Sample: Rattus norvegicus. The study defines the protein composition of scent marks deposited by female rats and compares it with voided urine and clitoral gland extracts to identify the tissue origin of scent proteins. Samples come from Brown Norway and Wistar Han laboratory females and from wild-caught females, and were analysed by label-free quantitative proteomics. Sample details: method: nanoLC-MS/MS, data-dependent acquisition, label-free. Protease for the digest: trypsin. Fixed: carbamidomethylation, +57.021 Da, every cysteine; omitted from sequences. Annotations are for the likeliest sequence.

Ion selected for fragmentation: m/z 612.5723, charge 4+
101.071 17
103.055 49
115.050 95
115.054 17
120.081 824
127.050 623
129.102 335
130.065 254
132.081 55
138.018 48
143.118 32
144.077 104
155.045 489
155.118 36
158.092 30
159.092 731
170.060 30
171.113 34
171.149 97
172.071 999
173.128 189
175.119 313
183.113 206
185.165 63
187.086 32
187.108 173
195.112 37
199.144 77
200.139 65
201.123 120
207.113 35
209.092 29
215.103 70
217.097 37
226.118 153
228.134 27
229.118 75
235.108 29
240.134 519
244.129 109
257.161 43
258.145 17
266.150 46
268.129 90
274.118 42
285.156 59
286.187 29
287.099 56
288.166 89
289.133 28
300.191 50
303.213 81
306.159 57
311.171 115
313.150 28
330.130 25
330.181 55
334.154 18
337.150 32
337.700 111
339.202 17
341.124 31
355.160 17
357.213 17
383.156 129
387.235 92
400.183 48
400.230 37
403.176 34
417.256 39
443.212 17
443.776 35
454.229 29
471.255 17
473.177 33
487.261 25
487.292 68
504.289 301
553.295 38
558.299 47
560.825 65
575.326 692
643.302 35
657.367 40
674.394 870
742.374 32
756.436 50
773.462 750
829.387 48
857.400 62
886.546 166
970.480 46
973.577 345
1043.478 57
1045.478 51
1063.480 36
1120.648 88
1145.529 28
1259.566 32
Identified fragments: b_2 172.071, y_6 674.394, immonium F 120.081, y_7 773.462, immonium W 159.092, y_5 575.326, internal VAS-H2O 240.134, b_2-NH3 155.045, y_9 973.577, y_1 175.119, y_4 504.289, internal SI-H2O 183.113, internal SI-CO 173.128, internal DV-CO 187.108, y_8 886.546, b_4-NH3 383.156, internal SI 201.123, y_6++ 337.700, internal DK 244.129, a_2 144.077, internal VV-CO 171.149, y_7++ 387.235, b_3-NH3 268.129, y_5++ 288.166, y_10 1120.648, y_2 303.213, internal VV 199.144, internal LD 229.118, internal DV 215.103, y_9++ 487.292, internal NL-CO 200.139, y_10++ 560.825, b_3 285.156, internal WF-CO 306.159, internal NGD 287.099, y_7-NH3 756.436, internal SIV 300.191, b_4 400.183, y_5-NH3 558.299, a_3 257.161, y_6-NH3 657.367, y_3 417.256, y_3-NH3 400.230, internal FS-H2O 217.097, y_8++ 443.776, internal FS-CO 207.113, internal VA 171.113, internal NGDW 473.177, internal VA-CO 143.118, b_7 742.374, y_1-NH3 158.092, internal FS 235.108, y_2-NH3 286.187, internal NL 228.134, internal DVD 330.130, y_4-NH3 487.261, internal WF 334.154, internal DKLN 471.255, internal VAS 258.145, internal DKL 357.213, internal LDVD 443.212
Interpretation: GNLDVDKLNGDWFSIVVASNKR, probability 99%
Calculated mass: 2446.2605 Da; Share of listed intensity explained: 78%; Cleavages seen: 14 of 21; Measured neutral mass: 2446.260 Da